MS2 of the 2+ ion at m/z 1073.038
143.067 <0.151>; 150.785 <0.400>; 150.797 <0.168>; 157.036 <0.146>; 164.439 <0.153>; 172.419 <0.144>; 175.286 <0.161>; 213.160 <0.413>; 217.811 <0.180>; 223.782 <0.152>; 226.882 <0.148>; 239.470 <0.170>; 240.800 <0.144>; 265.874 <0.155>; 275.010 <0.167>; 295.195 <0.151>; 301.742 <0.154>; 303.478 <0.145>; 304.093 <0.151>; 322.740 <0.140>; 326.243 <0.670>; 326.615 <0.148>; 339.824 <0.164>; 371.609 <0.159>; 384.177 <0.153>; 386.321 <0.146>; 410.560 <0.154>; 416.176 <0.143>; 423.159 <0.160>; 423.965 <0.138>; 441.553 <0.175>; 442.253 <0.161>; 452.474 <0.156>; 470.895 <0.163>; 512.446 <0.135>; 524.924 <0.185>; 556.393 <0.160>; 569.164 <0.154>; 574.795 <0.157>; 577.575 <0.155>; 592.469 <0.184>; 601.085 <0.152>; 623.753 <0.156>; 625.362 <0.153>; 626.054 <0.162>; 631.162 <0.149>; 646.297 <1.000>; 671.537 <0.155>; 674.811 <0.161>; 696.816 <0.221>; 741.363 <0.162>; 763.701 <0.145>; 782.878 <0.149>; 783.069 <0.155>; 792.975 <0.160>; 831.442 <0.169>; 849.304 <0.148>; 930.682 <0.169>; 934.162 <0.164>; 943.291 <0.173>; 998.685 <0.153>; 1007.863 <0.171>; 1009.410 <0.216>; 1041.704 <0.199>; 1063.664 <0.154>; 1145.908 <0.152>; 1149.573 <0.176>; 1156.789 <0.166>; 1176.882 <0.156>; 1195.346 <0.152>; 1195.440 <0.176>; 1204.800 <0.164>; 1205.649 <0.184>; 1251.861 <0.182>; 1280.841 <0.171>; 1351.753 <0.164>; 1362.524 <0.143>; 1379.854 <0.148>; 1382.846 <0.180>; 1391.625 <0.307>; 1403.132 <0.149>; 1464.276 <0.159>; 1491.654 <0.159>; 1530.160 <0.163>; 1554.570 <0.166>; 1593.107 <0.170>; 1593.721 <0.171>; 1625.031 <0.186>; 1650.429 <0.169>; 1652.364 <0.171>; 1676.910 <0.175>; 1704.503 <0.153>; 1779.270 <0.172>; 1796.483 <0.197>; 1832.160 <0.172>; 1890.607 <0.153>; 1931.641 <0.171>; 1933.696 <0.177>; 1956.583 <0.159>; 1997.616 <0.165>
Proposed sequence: VILLNSNPATIM(ox)TDPGMADR [0.90]
Molecular formula: C90H153N25O31S2; Theoretical neutral mass: 2144.0606 Da; Explained intensity: 14%; Bond coverage: 5 of 19; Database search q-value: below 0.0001; Precursor neutral mass: 2144.061 Da
Ion assignments: {"213.160": "b2", "326.243": "b3", "646.297": "y6", "1009.410": "y9", "1391.625": "y13"}

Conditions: Species of origin: Chlamydomonas reinhardtii. Recorded for this sample: material: soluble secretome of mating gametes; extract: SDS-PAGE gel slice, tryptic digest. Protease: trypsin. Instrument | Orbitrap Fusion.